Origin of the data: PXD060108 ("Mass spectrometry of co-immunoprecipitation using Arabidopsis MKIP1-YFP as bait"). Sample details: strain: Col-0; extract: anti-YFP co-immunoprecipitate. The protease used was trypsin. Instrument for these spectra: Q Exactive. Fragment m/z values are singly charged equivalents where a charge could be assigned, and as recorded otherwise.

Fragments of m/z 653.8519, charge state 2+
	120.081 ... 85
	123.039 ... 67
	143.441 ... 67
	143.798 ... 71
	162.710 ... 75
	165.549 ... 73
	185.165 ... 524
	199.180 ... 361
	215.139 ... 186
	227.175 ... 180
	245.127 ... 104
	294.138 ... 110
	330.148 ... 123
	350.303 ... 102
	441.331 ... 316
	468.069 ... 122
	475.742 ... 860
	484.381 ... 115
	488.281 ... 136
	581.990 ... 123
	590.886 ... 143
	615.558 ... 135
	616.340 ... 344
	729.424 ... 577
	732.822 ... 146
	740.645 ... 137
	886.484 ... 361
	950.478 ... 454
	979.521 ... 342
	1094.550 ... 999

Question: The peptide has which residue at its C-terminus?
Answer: R, arginine.

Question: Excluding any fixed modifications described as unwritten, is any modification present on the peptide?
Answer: No.

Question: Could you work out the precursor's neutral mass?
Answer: 1305.689 Da, where the mass equals 2 times (m/z − 1.00728).

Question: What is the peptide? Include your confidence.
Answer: LVDSYLQEIAR [confident, 99%]

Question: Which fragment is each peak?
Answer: 185.165 (a(2)); 488.281 (y(4)); 616.340 (y(5)); 729.424 (y(6)); 979.521 (y(8)); 1094.550 (y(9))

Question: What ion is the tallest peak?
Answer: mz=1094.550; ion=y(9); description=the last 9 residues (DSYLQEIAR), charge 1+

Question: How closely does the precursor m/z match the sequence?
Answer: The theoretical value, m/z 653.8537, yields a relative error of -2.8 ppm.

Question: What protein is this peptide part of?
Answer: BTB/POZ domain-containing protein At3g26490 (At3g26490, Q9LIM6), residues 410 to 420; number of other genes with the same peptide: 3.